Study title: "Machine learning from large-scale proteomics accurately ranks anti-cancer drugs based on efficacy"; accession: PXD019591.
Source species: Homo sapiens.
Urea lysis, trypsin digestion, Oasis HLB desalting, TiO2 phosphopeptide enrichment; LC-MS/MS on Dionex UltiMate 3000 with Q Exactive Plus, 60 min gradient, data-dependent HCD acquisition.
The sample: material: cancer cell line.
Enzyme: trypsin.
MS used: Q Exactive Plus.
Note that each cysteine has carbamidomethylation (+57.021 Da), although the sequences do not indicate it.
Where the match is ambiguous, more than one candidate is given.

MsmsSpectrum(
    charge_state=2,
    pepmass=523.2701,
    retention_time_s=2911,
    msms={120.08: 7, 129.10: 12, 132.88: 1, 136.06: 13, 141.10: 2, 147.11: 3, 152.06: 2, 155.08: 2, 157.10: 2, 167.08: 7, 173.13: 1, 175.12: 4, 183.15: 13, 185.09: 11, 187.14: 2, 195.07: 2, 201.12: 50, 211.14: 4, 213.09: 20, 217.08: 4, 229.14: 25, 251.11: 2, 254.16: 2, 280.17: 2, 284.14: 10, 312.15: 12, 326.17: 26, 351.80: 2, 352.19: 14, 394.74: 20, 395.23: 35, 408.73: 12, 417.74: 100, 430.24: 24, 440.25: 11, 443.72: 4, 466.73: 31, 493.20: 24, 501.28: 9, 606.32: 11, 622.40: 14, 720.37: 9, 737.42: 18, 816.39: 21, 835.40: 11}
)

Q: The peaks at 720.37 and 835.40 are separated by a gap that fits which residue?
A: Subtraction gives 115.03, which matches the residue mass of aspartate (D) (115.03).

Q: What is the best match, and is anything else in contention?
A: LPDVKPS(+79.97)PI
Certainty: very likely
Competing matches: -

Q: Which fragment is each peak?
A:
ion	m/z
a2	183.15
int PD-CO	185.09
b2	211.14
int PD	213.09
int PDV	312.15
b3	326.17
y4-H3PO4	395.23
b8-H3PO4^2+	408.73
y8-H3PO4^2+	417.74
int PDVK	440.25
y8^2+	466.73
y4	493.20
y6-H3PO4	622.40
y6	720.37
y7-H3PO4	737.42
y7	835.40